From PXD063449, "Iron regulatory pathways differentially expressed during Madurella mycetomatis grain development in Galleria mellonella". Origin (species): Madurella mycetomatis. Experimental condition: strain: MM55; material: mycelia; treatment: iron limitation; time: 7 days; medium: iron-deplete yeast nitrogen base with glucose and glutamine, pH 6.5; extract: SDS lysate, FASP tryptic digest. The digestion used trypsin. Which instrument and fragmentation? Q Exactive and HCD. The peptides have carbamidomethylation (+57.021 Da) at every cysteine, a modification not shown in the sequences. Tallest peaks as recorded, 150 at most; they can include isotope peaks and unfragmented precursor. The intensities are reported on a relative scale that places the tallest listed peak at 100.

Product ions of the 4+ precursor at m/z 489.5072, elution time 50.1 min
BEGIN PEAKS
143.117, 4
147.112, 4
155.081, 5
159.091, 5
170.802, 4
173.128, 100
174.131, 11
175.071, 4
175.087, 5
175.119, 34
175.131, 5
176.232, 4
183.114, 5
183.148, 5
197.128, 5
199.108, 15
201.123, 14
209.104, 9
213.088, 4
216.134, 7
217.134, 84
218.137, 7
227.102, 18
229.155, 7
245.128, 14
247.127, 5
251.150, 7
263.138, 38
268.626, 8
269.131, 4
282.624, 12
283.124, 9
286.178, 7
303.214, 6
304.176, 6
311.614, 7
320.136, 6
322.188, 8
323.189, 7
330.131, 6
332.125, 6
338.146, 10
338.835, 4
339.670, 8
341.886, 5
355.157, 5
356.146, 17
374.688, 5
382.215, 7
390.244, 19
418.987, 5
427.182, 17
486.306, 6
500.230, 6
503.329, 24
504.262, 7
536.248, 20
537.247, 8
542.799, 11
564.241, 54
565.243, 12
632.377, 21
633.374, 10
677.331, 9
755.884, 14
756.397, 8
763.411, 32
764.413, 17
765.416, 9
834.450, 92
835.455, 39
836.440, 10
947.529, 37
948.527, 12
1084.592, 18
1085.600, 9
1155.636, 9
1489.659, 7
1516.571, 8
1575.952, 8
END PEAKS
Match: SLPFPEEAHIAMEISKR [secure]
Modifications: none
Chemical formula: C87H139N23O26S
Precursor mass error: +0.7 ppm
Backbone bonds with an ion: 12 of 16
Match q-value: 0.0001
Protein: Aminotransferase YodT (MMYC01_200099, A0A150ASM3)
Residues: 397-413
Protein's organism: Madurella mycetomatis
Order not shown by the fragments: S1-L2, P3-F4, P5-E7
Fragment matches: 173.128 a2; 174.131 a2+i; 175.119 y1; 183.114 b2-H2O; 199.108 internal PE-CO; 201.123 b2; 209.104 internal AH; 216.134 internal SK; 217.134 internal PF-CO; 218.137 internal PF-CO+i; 227.102 internal PE; 245.128 internal PF; 251.150 internal HI; 303.214 y2; 320.136 internal EAH-H2O; 322.188 internal AHI; 330.131 internal EEA; 332.125 internal AME; 338.146 internal EAH; 356.146 internal PEE; 382.215 y6(2+); 390.244 y3; 427.182 internal PEEA; 486.306 y4-NH3; 503.329 y4; 504.262 y13(3+); 542.799 y9(2+); 564.241 internal PEEAH; 565.243 internal PEEAH+i; 632.377 y5; 755.884 y13(2+); 763.411 y6; 764.413 y6+i; 765.416 y6+2i; 834.450 y7; 835.455 y7+i; 947.529 y8; 948.527 y8+i; 1084.592 y9; 1085.600 y9+i; 1155.636 y10